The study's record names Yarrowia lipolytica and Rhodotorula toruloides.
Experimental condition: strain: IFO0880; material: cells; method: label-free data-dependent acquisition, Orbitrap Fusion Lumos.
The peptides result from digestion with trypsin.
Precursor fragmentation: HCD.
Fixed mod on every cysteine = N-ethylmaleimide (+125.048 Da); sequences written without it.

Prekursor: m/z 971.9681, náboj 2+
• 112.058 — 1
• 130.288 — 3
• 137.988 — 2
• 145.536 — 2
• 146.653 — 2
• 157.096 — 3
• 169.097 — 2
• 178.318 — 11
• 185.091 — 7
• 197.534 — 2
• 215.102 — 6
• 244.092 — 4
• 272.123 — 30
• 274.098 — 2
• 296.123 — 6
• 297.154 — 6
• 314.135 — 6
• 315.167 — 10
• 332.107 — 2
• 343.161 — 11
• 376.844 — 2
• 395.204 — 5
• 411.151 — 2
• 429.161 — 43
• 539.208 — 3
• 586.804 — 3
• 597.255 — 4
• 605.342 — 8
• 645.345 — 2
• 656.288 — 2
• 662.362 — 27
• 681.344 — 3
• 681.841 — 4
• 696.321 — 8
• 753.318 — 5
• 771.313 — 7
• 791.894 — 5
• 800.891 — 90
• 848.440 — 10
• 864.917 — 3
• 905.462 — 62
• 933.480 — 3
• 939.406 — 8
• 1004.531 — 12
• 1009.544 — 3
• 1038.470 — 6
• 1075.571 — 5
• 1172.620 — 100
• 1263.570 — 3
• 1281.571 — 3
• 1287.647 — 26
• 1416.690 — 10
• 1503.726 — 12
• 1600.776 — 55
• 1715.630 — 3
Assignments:
mz,ion
1172.620,y11
800.891,y15(2+)
905.462,y8
1600.776,y15
429.161,internal PSED
272.123,b3
662.362,y6
1287.647,y12
1004.531,y9
1503.726,y14
343.161,b4
315.167,a4
1416.690,y13
848.440,y7
605.342,y5
939.406,b10
185.091,internal PS
771.313,b8
296.123,internal PSE-H2O
314.135,internal PSE
1038.470,b11
215.102,b2
395.204,y3
1075.571,y10
244.092,internal DGA
597.255,internal PSEDPA
157.096,internal VG
864.917,y17(2+)
1281.571,b13
1263.570,b13-H2O
656.288,b7
332.107,internal SED
169.097,internal AP
Candidate: VDGAPSEDPAVGWGPIRGY
Posterior probability: 99%
Lower-ranked matches: none close
Error: -0.2 ppm; Cleavages seen: 14 of 18; Measured neutral mass: 1941.922 Da; Order not fixed by the main ion series: V1-D2, P15-I16, R17-Y19